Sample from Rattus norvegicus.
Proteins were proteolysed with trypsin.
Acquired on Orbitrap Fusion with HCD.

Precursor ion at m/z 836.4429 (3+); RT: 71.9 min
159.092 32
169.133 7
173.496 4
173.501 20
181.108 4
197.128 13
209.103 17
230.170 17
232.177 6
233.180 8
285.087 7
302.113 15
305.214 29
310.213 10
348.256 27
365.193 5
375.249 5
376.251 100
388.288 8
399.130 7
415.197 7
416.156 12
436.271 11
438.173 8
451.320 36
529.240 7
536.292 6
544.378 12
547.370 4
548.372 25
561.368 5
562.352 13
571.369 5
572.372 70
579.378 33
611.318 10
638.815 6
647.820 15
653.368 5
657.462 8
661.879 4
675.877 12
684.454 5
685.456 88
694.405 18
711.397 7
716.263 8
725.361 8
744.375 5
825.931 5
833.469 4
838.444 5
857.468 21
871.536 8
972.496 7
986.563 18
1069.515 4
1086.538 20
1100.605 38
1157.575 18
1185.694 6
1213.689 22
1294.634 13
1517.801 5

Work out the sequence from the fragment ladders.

The precursor at m/z 836.4429, charge 3+, has a neutral mass of 2506.307 Da.

y series, read from the C-terminus, starting from water plus a proton (19.018):
y1 451.320: +432.302 = K(+304.21)
y2 579.378: +128.058 = Q
y3 694.405: +115.027 = D
y4 857.468: +163.063 = Y
y5 972.496: +115.028 = D
y6 1086.538: +114.042 = N
y7 1157.575: +71.037 = A
y8 1294.634: +137.059 = H
Intact peptide (MH+) less the final y ion: 1212.68 = an unresolved gap

b series read N-terminus first; origin at a proton (1.007):
b1 376.251: +375.244 = A with the terminal +304.21
b3 572.372: +196.121 = possibly P + V
b4 685.456: +113.084 = L/I
b5 871.536: +186.080 = W
b6 986.563: +115.027 = D
b7 1100.605: +114.042 = N
b8 1213.689: +113.084 = L/I

Combined: (tmtpro)-A[gap 196.121]LWDNLHANDYDQK(tmtpro). These steps give only the mass of each gap. Each L may be isoleucine.

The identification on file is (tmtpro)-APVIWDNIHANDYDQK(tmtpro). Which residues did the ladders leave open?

196.121 Da is PV, whose residues add up to 196.121.
The peptide's calculated mass is 2506.310 Da.

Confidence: high
Peak assignments: y(1) = 451.320, y(2) = 579.378, y(3) = 694.405, y(4) = 857.468, y(5) = 972.496, y(6) = 1086.538, y(7) = 1157.575, y(8) = 1294.634, y(8)++ = 647.820, b(1) = 376.251, b(3) = 572.372, b(4) = 685.456, b(5) = 871.536, b(6) = 986.563, b(7) = 1100.605, b(8) = 1213.689, b(9)++ = 675.877, b(10)++ = 711.397, b(12)++ = 825.931, y(2)-H2O = 561.368, y(2)-NH3 = 562.352, y(6)-NH3 = 1069.515, y(8)-H2O++ = 638.815, a(1) = 348.256, a(3) = 544.378, a(4) = 657.462, a(8) = 1185.694, int PV-CO = 169.133, int HA-CO = 181.108, int PV = 197.128, int HA = 209.103, int WD = 302.113, int PVI = 310.213, int NIH = 365.193, int IWD = 415.197, int WDN = 416.156, int HAND = 438.173, int IWDN = 529.240, int PVIWD = 611.318, int PVIWDN = 725.361, imm W = 159.092, intact tag = 305.214